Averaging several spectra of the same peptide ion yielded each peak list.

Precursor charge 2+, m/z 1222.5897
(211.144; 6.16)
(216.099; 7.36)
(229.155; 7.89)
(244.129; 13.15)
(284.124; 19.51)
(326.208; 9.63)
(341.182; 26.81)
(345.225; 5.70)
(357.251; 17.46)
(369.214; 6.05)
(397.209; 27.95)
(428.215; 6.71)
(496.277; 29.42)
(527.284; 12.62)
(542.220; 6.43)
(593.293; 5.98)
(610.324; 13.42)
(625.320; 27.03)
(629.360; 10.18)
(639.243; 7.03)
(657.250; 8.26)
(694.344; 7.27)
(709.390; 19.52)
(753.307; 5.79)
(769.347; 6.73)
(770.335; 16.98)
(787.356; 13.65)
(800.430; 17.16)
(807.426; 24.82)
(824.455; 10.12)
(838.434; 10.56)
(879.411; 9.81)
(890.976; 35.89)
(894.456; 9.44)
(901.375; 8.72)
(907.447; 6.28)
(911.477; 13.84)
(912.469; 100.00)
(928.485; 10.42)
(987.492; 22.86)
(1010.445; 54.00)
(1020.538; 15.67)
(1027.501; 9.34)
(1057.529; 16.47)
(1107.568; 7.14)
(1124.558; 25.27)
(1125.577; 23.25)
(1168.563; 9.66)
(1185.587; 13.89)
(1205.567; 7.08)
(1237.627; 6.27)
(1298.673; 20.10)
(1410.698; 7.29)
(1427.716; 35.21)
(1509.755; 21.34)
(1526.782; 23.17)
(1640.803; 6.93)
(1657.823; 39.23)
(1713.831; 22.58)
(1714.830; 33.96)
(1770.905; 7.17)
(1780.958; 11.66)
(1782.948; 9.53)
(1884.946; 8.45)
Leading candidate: NTGDATNIMVELQEQGNGNTPLK, very high, 99%
Modifications: none
Chemical formula: C100H166N30O39S
Explained intensity: 32%
Order taken from the database: N1-T2, G3-T6, G16-N17, G18-T20, P21-K23
Peak identities:
ion	m/z
b2	216.10
y3	357.25
b6-18	542.22
y11^2	593.29
y6	629.36
b7-17	657.25
b8-18	769.35
b8-17	770.34
b8	787.36
y8	800.43
b9-17	901.38
y9	928.49
y10	1057.53
y11-17	1168.56
y11	1185.59
y12	1298.67
y13-17	1410.70
y13	1427.72
y14-17	1509.76
y14	1526.78
y15-17	1640.80
y15	1657.82
y16	1770.91
y17	1884.95

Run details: Taxon: Escherichia coli. The technique used to fragment the peptides was HCD.